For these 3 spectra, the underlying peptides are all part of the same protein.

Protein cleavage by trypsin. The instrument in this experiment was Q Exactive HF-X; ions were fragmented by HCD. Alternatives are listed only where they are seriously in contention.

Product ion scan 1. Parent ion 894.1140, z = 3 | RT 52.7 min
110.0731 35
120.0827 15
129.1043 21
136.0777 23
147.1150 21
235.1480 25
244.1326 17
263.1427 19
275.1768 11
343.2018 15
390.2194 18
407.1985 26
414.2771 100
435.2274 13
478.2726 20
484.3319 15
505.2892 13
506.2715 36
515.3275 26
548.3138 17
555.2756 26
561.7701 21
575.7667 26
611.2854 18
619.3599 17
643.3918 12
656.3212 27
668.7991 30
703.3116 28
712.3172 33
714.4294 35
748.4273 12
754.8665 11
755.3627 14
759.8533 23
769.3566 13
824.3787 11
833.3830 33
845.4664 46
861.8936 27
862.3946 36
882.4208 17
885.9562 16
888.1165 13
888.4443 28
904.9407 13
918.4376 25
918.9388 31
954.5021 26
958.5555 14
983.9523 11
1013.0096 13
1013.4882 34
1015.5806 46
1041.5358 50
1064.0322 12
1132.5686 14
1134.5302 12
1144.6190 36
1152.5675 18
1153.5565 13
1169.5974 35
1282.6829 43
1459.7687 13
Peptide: FGGGVHTPEMHADSLEGLMAQTPGLK
ID confidence: high, 99%
Peak assignments: 110.0731 immonium H | 120.0827 immonium F | 129.1043 y1-H2O | 147.1150 y1 | 414.2771 y4 | 515.3275 y5 | 555.2756 b6 | 575.7667 b11^2+ | 611.2854 b12^2+ | 643.3918 y6 | 656.3212 b7 | 668.7991 b13^2+ | 703.3116 b14-H2O^2+ | 712.3172 b14^2+ | 714.4294 y7 | 759.8533 b15-H2O^2+ | 824.3787 b16-H2O^2+ | 833.3830 b16^2+ | 845.4664 y8 | 861.8936 b17^2+ | 862.3946 b17^2+ iso1 | 882.4208 b9 | 888.1165 p-H2O^3+ | 888.4443 p-NH3^3+ | 918.4376 b18^2+ | 918.9388 b18^2+ iso1 | 958.5555 y9 | 983.9523 b19^2+ | 1013.0096 y19^2+ | 1015.5806 y10 | 1144.6190 y11 | 1459.7687 y14

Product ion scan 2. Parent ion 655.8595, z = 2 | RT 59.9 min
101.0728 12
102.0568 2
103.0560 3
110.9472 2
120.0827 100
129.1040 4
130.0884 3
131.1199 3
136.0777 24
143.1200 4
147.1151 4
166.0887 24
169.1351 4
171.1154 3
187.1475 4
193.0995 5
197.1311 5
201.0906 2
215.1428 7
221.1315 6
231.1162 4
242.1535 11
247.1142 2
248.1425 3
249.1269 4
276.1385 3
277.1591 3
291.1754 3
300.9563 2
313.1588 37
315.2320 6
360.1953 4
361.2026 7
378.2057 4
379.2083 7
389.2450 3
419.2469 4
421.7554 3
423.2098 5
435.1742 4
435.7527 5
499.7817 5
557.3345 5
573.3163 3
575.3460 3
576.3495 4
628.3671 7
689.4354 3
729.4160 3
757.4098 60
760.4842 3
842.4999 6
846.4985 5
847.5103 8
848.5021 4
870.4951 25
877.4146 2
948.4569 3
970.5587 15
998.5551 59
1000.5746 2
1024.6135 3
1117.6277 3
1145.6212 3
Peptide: GFRPVAEIQFF
ID confidence: high, 99%
Peak assignments: 101.0728 immonium Q | 102.0568 immonium E | 120.0827 immonium F | 143.1200 int VA-CO | 166.0887 y1 | 169.1351 int PV-CO | 171.1154 int VA | 197.1311 int PV | 201.0906 int AE | 242.1535 int IQ | 248.1425 int QF-CO | 276.1385 int QF | 313.1588 y2 | 361.2026 b3 | 379.2083 b7^2+ | 423.2098 y3-H2O | 435.7527 b8^2+ | 499.7817 b9^2+ | 573.3163 b10^2+ | 628.3671 b6 | 729.4160 a7 | 757.4098 b7 | 842.4999 a8 | 870.4951 b8 | 970.5587 a9 | 998.5551 b9 | 1117.6277 a10 | 1145.6212 b10

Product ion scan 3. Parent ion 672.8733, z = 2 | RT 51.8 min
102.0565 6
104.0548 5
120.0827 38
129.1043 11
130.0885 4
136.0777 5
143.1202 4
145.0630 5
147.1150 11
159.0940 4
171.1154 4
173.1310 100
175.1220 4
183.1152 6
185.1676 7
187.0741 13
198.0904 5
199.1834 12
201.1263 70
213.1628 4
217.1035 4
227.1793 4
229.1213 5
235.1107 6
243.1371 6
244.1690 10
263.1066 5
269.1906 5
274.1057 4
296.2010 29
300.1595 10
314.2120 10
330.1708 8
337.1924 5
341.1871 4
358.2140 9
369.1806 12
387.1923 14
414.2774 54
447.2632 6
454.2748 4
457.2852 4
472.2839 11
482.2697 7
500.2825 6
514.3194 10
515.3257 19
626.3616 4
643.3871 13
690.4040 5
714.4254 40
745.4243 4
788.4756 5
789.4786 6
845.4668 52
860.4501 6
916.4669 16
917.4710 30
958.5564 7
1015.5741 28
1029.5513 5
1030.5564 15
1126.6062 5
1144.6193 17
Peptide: SLEGLMAQTPGLK
ID confidence: high, 99%
Peak assignments: 102.0565 immonium E | 104.0548 immonium M | 129.1043 y1-H2O | 130.0885 y1-NH3 | 143.1202 int GL-CO | 147.1150 y1 | 171.1154 int GL | 173.1310 a2 | 183.1152 b2-H2O | 187.0741 int EG | 201.1263 b2 | 243.1371 int LE | 300.1595 int LEG | 330.1708 b3 | 369.1806 b4-H2O | 387.1923 b4 | 414.2774 y4 | 472.2839 a5 | 482.2697 b5-H2O | 500.2825 b5 | 515.3257 y5 | 626.3616 y6-NH3 | 643.3871 y6 | 714.4254 y7 | 845.4668 y8 | 958.5564 y9 | 1015.5741 y10 | 1126.6062 y11-H2O | 1144.6193 y11

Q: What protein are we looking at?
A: Alpha-ketoacid dehydrogenase subunit beta (pdhB, A0A1D2LSI4, Brochothrix thermosphacta).

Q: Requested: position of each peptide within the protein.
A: GFRPVAEIQFF (74-84), FGGGVHTPEMHADSLEGLMAQTPGLK (119-144), SLEGLMAQTPGLK (132-144).

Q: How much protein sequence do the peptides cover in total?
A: Covered residues: 37/325 (11%).